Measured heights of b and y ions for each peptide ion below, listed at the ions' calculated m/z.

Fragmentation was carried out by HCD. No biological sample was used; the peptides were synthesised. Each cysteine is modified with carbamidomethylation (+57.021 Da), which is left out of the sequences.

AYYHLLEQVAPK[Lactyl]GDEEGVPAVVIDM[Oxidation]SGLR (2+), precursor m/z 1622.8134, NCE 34
- {535.230, 934} b4
- {579.292, 289} y5
- {648.314, 999} b5
- {761.398, 552} b6
- {890.441, 541} b7
- {1018.499, 562} b8
- {1117.568, 291} b9
- {1173.630, 193} y11
- {1188.605, 291} b10

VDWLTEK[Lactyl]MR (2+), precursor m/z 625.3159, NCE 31
- {175.119, 195} y1
- {215.103, 151} b2
- {306.159, 120} y2
- {368.687, 6} y5++
- {401.182, 290} b3
- {506.276, 180} y3
- {514.266, 57} b4
- {518.268, 79} y7++
- {615.314, 7} b5
- {635.318, 227} y4
- {736.366, 999} y5
- {849.450, 543} y6
- {1035.529, 192} y7
- {1075.513, 2} b8
- {1150.556, 95} y8

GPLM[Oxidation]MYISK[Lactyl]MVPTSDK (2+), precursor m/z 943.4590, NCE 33
- {147.113, 85} y1
- {155.081, 162} b2
- {262.140, 51} y2
- {268.166, 102} b3
- {349.172, 127} y3
- {415.201, 66} b4
- {450.219, 83} y4
- {546.241, 50} b5
- {547.272, 999} y5
- {646.341, 117} y6
- {709.305, 35} b6
- {777.381, 101} y7
- {909.421, 22} b8
- {977.497, 57} y8
- {1064.529, 198} y9
- {1177.613, 104} y10
- {1340.677, 96} y11
- {1471.717, 69} y12